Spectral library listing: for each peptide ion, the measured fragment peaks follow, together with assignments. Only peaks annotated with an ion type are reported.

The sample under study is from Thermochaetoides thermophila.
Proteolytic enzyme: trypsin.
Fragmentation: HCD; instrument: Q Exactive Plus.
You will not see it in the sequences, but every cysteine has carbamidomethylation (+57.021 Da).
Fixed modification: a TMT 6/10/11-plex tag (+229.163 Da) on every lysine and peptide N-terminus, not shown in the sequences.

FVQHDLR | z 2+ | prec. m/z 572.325
110.07 : 2600 "imm(H)",
158.09 : 361 "y1-NH3",
175.12 : 2184 "y1",
230.17 : 3215 "tag ion",
271.18 : 496 "y2-NH3",
288.20 : 10000 "y2",
349.24 : 441 "a1",
377.24 : 1023 "b1",
428.73 : 1884 "b5 2+",
448.31 : 342 "a2",
476.31 : 985 "b2",
485.27 : 302 "b6 2+",
563.81 : 602 "precursor-NH3 2+",
604.36 : 1895 "b3",
741.42 : 640 "b4",
767.42 : 826 "y6",
856.45 : 8735 "b5"
Estimated probability: 98%

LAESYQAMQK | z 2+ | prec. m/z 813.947
136.08 : 347 "imm(Y)",
230.17 : 10000 "tag ion",
315.26 : 2604 "a1",
343.25 : 4284 "b1",
376.27 : 3792 "y1",
386.30 : 637 "a2",
414.29 : 2854 "b2",
487.31 : 526 "y2-NH3",
504.33 : 3242 "y2",
515.34 : 1096 "a3",
543.33 : 4453 "b3",
602.37 : 474 "a4",
612.35 : 264 "b4-H2O",
630.37 : 3093 "b4",
635.37 : 3619 "y3",
706.41 : 4023 "y4",
765.43 : 1137 "a5",
775.42 : 609 "b5-H2O",
793.43 : 2506 "b5",
804.94 : 1729 "precursor-H2O 2+",
805.44 : 3301 "precursor-NH3 2+",
817.44 : 731 "y5-NH3",
834.47 : 2417 "y5",
893.49 : 1080 "a6",
921.49 : 4225 "b6",
992.52 : 4352 "b7",
997.53 : 2521 "y6",
1084.56 : 3987 "y7",
1095.56 : 277 "a8",
1123.56 : 2953 "b8",
1213.60 : 2354 "y8",
1223.62 : 475 "a9",
1251.62 : 1684 "b9",
1267.62 : 307 "y9-NH3",
1268.63 : 382 "y9-NH3 isotope",
1284.64 : 4814 "y9"
Estimated probability: 99%

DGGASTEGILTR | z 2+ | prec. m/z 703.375
112.09 : 497 "imm(R-NH3)",
158.09 : 1048 "y1-NH3",
175.12 : 5314 "y1",
215.14 : 552 "int(LT)",
230.17 : 5118 "tag ion",
259.14 : 2133 "y2-NH3",
276.17 : 706 "y2",
345.20 : 4689 "b1",
372.22 : 1670 "y3-NH3",
389.25 : 758 "y3",
402.22 : 758 "b2",
459.24 : 763 "b3",
502.28 : 807 "a4",
530.28 : 1470 "b4",
559.36 : 5394 "y5",
617.31 : 1518 "b5",
688.39 : 664 "y6",
690.36 : 427 "a6",
694.37 : 3960 "precursor-H2O 2+",
700.35 : 662 "b6-H2O",
718.36 : 1958 "b6",
789.44 : 699 "y7",
819.40 : 998 "a7",
829.39 : 560 "b7-H2O",
847.40 : 4001 "b7",
876.48 : 1357 "y8",
904.42 : 10000 "b8",
947.52 : 783 "y9",
989.51 : 1929 "a9",
1004.54 : 1298 "y10",
1017.50 : 7353 "b9",
1061.56 : 8669 "y11",
1130.59 : 2903 "b10",
1213.63 : 504 "b11-H2O",
1231.62 : 2256 "b11"
Estimated probability: 99%